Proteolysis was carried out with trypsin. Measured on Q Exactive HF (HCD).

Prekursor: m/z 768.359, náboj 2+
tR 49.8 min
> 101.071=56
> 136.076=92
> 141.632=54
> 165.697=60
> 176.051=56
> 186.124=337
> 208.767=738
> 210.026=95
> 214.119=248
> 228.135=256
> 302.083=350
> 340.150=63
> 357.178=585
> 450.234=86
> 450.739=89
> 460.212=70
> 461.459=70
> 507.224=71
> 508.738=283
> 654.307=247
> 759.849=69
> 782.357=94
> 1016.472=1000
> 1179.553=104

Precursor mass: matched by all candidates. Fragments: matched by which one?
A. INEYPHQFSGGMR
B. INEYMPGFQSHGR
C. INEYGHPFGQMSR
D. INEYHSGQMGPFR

A

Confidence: confident
Fragment annotation: 507.224 -> y_5 | 654.307 -> y_6 +F | 782.357 -> y_7 +Q | 460.212 -> y_8^2 +H | 1016.472 -> y_9 +P | 508.738 -> y_9^2 | 1179.553 -> y_10 +Y | 228.135 -> b_2 +IN | 357.178 -> b_3 +E | 340.150 -> b_3-NH3 | 759.849 -> precursor-NH3^2 | 101.071 -> imm. Q | 136.076 -> imm. Y